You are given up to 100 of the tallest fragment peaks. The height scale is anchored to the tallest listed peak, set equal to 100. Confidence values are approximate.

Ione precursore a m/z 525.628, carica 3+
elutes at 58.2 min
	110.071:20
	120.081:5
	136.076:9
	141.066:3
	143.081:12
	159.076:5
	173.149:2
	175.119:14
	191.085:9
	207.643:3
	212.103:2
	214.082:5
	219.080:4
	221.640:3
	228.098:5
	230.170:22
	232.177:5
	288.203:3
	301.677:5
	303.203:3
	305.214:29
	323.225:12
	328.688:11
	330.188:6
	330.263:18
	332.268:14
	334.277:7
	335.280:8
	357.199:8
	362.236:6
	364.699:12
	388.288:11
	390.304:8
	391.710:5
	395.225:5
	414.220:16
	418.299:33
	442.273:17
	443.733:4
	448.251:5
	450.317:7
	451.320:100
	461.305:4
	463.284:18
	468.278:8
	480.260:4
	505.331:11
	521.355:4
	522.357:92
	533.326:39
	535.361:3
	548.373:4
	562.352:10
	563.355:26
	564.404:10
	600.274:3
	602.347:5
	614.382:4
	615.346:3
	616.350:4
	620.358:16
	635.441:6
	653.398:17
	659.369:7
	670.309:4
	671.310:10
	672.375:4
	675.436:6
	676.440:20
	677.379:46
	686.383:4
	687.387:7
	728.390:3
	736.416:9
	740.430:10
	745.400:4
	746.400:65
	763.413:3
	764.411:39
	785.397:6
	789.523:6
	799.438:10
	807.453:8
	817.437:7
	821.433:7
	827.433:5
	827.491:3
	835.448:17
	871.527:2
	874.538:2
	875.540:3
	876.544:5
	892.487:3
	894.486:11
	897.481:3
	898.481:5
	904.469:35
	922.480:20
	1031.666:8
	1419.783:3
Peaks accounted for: y1 451.320 | y2 522.357 | y3 653.398 | y4 740.430 | b1 418.299 | b2 533.326 | b3 620.358 | b4 677.379 | b5 764.411 | b6 835.448 | b7 922.480 | b3-H2O 602.347 | b4-H2O 659.369 | b5-H2O 746.400 | b6-H2O 817.437 | b7-H2O 904.469 | a1 390.304 | a2 505.331 | a5 736.416 | a6 807.453 | a7 894.486 | int. SA-H2O 141.066 | int. SA 159.076 | int. SM-CO 191.085 | int. SM 219.080 | whole tag 305.214
Peptide candidates: {"[+304.2071]-LDSGSASMAK[+304.2071]": "almost certain, 99%"}
Elemental formula: C54[13C]14H117N13[15N]4O22S
Calculated mass: 1573.8631 Da
From protein: Long-chain specific acyl-CoA dehydrogenase, mitochondrial (Acadl, P51174)
Precursor neutral mass: 1573.862 Da
Stretches of unproven order: none

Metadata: Sampled organism(s): Mus musculus. Experimental condition: material: chondrocytes; extract: total protein (unenriched); fraction: 07. Digestion: trypsin. The peptides were measured on Orbitrap Fusion Lumos.